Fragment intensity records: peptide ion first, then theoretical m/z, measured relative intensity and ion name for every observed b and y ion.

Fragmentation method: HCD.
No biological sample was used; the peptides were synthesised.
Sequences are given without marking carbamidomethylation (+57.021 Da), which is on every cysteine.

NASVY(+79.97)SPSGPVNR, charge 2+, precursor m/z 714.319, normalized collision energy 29
1056.451 ; intensité 100 <y9+>
726.389 ; intensité 60 <y7+>
813.421 ; intensité 56 <y8+>
1155.519 ; intensité 29 <y10+>
1242.551 ; intensité 25 <y11+>
186.087 ; intensité 21 <b2+>
542.305 ; intensité 15 <y5+>
273.119 ; intensité 12 <b3+>
621.779 ; intensité 11 <y11++>
485.283 ; intensité 9 <y4+>
578.263 ; intensité 9 <y10++>
615.217 ; intensité 9 <b5+>
289.162 ; intensité 6 <y2+>
629.337 ; intensité 6 <y6+>
175.119 ; intensité 5 <y1+>
363.698 ; intensité 5 <y7++>
528.729 ; intensité 4 <y9++>
372.188 ; intensité 2 <b4+>
657.298 ; intensité 2 <y12++>
407.214 ; intensité 1 <y8++>

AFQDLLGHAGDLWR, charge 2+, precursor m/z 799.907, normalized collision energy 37
911.448 ; intensité 100 <y8+>
474.282 ; intensité 73 <y3+>
1024.532 ; intensité 50 <y9+>
717.368 ; intensité 47 <y6+>
462.198 ; intensité 37 <b4+>
854.427 ; intensité 33 <y7+>
175.119 ; intensité 31 <y1+>
646.331 ; intensité 29 <y5+>
219.113 ; intensité 24 <b2+>
1252.643 ; intensité 20 <y11+>
1137.616 ; intensité 19 <y10+>
427.717 ; intensité 12 <y7++>
347.171 ; intensité 11 <b3+>
361.198 ; intensité 11 <y2+>
456.228 ; intensité 9 <y8++>
575.282 ; intensité 7 <b5+>
589.309 ; intensité 6 <y4+>
512.770 ; intensité 5 <y9++>
1380.702 ; intensité 5 <y12+>
569.312 ; intensité 4 <y10++>
626.825 ; intensité 2 <y11++>
882.447 ; intensité 2 <b8+>
1125.532 ; intensité 2 <b11+>
764.389 ; intensité 1 <y13++>

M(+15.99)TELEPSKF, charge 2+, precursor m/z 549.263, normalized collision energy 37
478.266 ; intensité 100 <y4+>
249.090 ; intensité 55 <b2+>
294.181 ; intensité 43 <y2+>
378.133 ; intensité 26 <b3+>
381.213 ; intensité 19 <y3+>
166.086 ; intensité 11 <y1+>
607.309 ; intensité 8 <y5+>
491.217 ; intensité 7 <b4+>
720.393 ; intensité 7 <y6+>
849.435 ; intensité 7 <y7+>
950.483 ; intensité 4 <y8+>
620.260 ; intensité 3 <b5+>